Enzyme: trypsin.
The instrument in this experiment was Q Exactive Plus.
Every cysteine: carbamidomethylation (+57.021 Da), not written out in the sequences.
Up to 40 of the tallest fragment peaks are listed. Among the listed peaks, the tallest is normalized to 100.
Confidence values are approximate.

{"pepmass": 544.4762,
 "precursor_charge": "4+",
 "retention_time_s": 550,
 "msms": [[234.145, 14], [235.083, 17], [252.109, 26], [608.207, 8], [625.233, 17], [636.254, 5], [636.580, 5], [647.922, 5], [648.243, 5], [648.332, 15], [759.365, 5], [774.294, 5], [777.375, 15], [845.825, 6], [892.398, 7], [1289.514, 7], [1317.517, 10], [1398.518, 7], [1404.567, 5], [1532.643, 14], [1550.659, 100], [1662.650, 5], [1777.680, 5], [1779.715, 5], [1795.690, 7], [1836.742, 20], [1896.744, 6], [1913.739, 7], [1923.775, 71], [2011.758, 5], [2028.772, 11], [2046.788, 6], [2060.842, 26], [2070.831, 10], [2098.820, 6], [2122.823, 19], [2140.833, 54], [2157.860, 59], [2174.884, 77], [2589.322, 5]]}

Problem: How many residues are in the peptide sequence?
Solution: It has 18 residues.

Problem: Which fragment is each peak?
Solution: 234.15 is y2 +SK | 648.33 is y5 +ERE | 777.38 is y6 +E | 892.40 is y7 +D | 1550.66 is y12 | 1779.72 is y14 +ND | 1836.74 is y15 +G | 1923.78 is y16 +S | 2060.84 is y17 +H | 252.11 is b2 +NH | 625.23 is b6 | 1398.52 is b12 | 647.92 is b16+++ | 2028.77 is b17 +S | 759.37 is y6-H2O | 1532.64 is y12-H2O | 235.08 is b2-NH3 | 608.21 is b6-NH3 | 1795.69 is b15-NH3 | 2011.76 is b17-NH3 | 2174.88 is prec

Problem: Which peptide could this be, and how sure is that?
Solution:
* NHSGNDERDEEDEERESK (confident)

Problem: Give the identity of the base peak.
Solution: The peak at m/z 1550.659 belongs to y12, i.e. the last 12 residues (ERDEEDEERESK), charge 1+.